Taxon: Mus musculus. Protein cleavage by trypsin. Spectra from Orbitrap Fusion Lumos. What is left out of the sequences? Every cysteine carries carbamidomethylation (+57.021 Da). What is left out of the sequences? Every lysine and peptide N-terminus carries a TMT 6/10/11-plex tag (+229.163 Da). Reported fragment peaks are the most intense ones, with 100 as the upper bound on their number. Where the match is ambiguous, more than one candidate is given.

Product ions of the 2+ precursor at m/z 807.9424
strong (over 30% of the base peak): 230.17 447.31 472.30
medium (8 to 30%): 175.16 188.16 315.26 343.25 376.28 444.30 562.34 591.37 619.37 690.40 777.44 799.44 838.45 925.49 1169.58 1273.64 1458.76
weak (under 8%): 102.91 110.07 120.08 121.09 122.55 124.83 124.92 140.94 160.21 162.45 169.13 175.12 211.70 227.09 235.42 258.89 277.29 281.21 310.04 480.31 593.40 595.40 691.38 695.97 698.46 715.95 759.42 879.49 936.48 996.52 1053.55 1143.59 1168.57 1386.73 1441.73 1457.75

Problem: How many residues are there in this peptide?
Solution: 10 residues long.

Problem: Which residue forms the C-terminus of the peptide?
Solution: K, lysine.

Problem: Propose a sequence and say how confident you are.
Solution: IEFASFEDAK
Confidence: near certain, 99%

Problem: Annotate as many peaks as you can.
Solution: 120.08 [Imm-F] | 230.17 [intact tag] | 315.26 [a1] | 343.25 [b1] | 376.28 [y1] | 444.30 [a2] | 447.31 [y2] | 472.30 [b2] | 562.34 [y3] | 591.37 [a3] | 619.37 [b3] | 690.40 [b4] | 691.38 [y4] | 759.42 [b5-H2O] | 777.44 [b5] | 838.45 [y5] | 925.49 [y6] | 996.52 [y7] | 1053.55 [b7] | 1143.59 [y8] | 1168.57 [b8]

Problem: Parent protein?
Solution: Nucleolin (Ncl, P09405), residues 529 to 538.

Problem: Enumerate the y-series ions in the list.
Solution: y1, y2, y3, y4, y5, y6, y7 and y8.

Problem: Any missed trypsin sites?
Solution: No missed cleavages.